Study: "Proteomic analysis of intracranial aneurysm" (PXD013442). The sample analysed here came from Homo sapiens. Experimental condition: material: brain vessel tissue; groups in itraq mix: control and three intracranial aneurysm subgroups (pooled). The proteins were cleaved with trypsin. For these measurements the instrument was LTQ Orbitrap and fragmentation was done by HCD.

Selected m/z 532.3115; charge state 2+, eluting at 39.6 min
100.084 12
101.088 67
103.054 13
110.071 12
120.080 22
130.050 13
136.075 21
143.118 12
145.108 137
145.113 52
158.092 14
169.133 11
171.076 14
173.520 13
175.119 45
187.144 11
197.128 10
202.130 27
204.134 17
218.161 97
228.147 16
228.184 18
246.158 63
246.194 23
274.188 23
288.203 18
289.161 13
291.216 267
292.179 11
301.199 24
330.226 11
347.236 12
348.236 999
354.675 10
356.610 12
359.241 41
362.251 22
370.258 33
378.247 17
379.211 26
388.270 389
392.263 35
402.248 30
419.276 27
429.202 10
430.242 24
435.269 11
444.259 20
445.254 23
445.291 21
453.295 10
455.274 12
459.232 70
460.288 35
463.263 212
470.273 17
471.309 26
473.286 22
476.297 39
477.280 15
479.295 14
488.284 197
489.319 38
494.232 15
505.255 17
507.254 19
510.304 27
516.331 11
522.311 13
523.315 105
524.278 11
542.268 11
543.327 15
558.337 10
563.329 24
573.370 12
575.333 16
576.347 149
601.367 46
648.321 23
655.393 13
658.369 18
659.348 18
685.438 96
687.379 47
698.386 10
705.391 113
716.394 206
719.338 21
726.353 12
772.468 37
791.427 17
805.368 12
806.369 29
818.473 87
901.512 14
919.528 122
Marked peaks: 145.108 -> cleaved tag, 218.161 -> a1, 246.158 -> b1, 274.188 -> y1-NH3, 291.216 -> y1, 330.226 -> y2-H2O, 348.236 -> y2, 359.241 -> b2, 445.254 -> y3-H2O, 460.288 -> a3, 463.263 -> y3, 470.273 -> b3-H2O, 488.284 -> b3, 523.315 -> prec-H2O 2+, 558.337 -> y4-H2O, 573.370 -> a4, 576.347 -> y4, 601.367 -> b4, 687.379 -> y5-H2O, 698.386 -> b5-H2O, 705.391 -> y5, 716.394 -> b5, 818.473 -> y6
Proposed sequence: [iTRAQ4plex]-TIELDGK[iTRAQ4plex] - very strong, 99%
PTMs: an iTRAQ 4-plex tag on the N-terminus and an iTRAQ 4-plex tag on K7 | Theoretical neutral mass: 1062.6165 Da | Mass error: -7.5 ppm | Bonds covered: 6 of 6 | Neutral mass: 1062.608 Da | Order not fixed by the main ion series: none